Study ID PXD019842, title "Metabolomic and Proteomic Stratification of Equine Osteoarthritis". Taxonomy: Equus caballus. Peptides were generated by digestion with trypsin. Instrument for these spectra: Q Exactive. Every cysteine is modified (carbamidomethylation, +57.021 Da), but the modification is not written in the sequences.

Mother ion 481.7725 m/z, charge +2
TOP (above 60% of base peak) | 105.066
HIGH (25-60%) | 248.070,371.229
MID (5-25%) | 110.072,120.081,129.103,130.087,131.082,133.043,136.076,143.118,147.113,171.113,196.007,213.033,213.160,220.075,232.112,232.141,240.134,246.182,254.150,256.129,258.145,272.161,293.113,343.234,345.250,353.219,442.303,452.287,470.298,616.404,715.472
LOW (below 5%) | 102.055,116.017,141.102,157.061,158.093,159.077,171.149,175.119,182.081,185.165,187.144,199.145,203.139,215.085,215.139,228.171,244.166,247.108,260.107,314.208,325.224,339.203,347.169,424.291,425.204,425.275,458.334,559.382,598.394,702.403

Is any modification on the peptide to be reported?
Nope.

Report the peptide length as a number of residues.
9 residues.

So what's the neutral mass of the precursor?
Take the m/z, subtract 1.00728, multiply what remains by 2, and you get 961.530 Da.

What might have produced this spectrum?
SCVGTLVVK (confidence 99%)

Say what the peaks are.
129.10 y_1-18, 130.09 y_1-17, 133.04 imm C(cam), 147.11 y_1, 220.08 a_2, 228.17 y_2-18, 240.13 internal-VGT-18, 246.18 y_2, 248.07 b_2, 254.15 internal-GTL-18, 258.15 internal-VGT, 272.16 internal-GTL, 314.21 internal-TLV, 345.25 y_3, 371.23 internal-VGTL, 458.33 y_4, 559.38 y_5, 598.39 y_6-18, 616.40 y_6, 715.47 y_7

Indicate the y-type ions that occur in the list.
y1, y2, y3, y4, y5, y6 and y7.

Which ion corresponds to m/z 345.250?
m/z 345.250 is assigned as y_3, that is, the last 3 residues (VVK), charge 1+.

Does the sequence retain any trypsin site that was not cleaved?
No missed sites.